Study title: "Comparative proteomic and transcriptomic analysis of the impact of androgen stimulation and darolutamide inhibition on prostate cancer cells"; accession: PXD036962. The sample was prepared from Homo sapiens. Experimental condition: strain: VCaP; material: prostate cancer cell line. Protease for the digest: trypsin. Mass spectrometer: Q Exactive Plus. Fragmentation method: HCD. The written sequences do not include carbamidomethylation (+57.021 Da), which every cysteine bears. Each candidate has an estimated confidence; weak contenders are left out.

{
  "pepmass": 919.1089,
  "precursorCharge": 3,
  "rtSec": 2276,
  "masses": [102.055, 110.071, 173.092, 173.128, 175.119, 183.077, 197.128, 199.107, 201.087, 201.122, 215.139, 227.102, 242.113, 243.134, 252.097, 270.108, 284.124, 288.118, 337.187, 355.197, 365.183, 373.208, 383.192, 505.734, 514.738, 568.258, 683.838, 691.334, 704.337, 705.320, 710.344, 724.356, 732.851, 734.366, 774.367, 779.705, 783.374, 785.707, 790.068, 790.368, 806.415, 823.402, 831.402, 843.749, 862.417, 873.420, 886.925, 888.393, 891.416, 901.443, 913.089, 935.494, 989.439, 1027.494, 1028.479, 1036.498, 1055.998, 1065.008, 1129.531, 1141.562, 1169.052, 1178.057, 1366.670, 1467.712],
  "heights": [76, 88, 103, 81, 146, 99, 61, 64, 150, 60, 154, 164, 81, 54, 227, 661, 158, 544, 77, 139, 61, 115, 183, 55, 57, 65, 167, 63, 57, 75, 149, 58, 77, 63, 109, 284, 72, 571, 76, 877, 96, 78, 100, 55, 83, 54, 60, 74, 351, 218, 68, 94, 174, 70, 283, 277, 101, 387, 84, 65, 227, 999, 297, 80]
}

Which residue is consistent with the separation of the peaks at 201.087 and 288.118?
The match is serine (S): gap 87.031, residue mass 87.032.

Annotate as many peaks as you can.
175.119 y1 +R | 790.368 y7 | 891.416 y8 +T | 1028.479 y9 +H | 514.738 y9^2 | 1141.562 y10 +L | 1366.670 y12 +PQ | 683.838 y12^2 | 1467.712 y13 +T | 734.366 y13^2 | 831.402 y15^2 +GH | 1036.498 y19^2 | 1065.008 y20^2 +G | 1129.531 y21^2 +E | 1178.057 y22^2 +P | 823.402 y23^3 +L | 201.087 b2 +EA | 288.118 b3 +S | 505.734 y9-H2O^2 | 886.925 y16-NH3^2 | 1027.494 y19-H2O^2 | 1055.998 y20-H2O^2 | 1169.052 y22-H2O^2 | 183.077 b2-H2O | 270.108 b3-H2O | 383.192 b4-H2O | 102.055 a1 | 173.092 a2 | 173.128 int. SL-CO | 199.107 int. TP | 201.122 int. SL | 227.102 int. PE | 284.124 int. PEG | 110.071 imm H

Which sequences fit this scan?
EASLPEGPGQQGHTPQLHTPSSSQER 99%